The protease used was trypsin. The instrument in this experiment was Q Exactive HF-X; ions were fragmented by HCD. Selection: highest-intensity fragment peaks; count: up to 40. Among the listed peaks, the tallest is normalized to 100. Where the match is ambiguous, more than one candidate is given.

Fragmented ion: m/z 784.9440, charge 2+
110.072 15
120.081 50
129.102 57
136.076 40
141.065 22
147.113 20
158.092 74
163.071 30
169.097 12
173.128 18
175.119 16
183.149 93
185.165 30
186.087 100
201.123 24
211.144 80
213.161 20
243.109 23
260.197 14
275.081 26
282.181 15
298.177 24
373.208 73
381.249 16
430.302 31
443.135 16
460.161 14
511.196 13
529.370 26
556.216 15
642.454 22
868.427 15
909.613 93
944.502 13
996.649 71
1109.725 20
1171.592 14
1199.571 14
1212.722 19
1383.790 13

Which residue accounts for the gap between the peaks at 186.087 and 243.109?
Gap: 57.022 | Match: glycine (G) | Residue mass: 57.021

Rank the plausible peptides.
- NAGNCLSPAVIVGLLK [secure]

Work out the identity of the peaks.
b2 = 186.087; y9 = 909.613; a2 = 158.092; y10 = 996.649; y1-H2O = 129.102; y4 = 430.302; internal VI-CO = 185.165; y5 = 529.370; internal GNC = 275.081; internal LS = 201.123; internal LSP = 298.177; b3 = 243.109; y6 = 642.454; y1 = 147.113; internal VI = 213.161; y11 = 1109.725; internal LS-CO = 173.128; internal PAVI = 381.249; b5-NH3 = 443.135; b6-NH3 = 556.216; b5 = 460.161; y2 = 260.197; y14 = 1383.790; internal PA = 169.097

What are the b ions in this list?
b2, b3 and b5.

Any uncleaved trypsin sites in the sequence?
No missed cleavages.